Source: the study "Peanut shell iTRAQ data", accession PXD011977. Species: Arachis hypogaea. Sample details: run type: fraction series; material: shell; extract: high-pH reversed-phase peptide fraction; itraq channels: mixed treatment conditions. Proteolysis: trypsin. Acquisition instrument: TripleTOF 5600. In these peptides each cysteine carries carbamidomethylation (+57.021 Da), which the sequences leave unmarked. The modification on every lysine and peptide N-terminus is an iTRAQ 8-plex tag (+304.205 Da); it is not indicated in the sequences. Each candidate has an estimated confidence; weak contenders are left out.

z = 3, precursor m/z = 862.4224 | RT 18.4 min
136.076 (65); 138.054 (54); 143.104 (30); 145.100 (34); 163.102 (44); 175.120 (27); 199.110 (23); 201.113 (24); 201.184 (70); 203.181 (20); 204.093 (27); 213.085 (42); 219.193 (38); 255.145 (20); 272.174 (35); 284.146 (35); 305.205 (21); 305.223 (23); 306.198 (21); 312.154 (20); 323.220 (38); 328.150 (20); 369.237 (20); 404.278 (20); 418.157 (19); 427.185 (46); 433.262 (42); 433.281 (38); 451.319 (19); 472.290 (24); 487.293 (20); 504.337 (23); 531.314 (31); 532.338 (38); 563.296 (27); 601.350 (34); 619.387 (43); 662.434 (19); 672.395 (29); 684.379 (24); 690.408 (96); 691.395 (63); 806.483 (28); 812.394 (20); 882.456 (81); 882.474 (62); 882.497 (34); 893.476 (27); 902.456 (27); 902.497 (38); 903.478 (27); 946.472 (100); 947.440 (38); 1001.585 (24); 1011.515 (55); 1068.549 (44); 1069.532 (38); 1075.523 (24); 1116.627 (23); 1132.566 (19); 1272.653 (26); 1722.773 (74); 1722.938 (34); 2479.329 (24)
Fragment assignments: 175.120 y1 +R, 272.174 y2 +P, 472.290 y4 +LS, 946.472 y8, 1075.523 y9 +E, 433.281 b1 +Q, 532.338 b2 +V, 619.387 b3 +S, 690.408 b4 +A, 902.497 b6 +PD, 255.145 y2-NH3, 882.474 y8-CH4SO, 1011.515 y9-CH4SO, 672.395 b4-H2O, 1272.653 b10-H2O, 427.185 internal PDVD, 136.076 immonium Y
Putative peptide: QVSAPDVDSSYGEPTEM(+15.99)LSPR [0.90]
Calculated monoisotopic mass: 2584.2270 Da; Error: +7.1 ppm; Bond coverage: 10 of 20; Measured neutral mass: 2584.245 Da; Order not shown by the fragments: P5-D6, V7-G12, P14-M17, L18-S19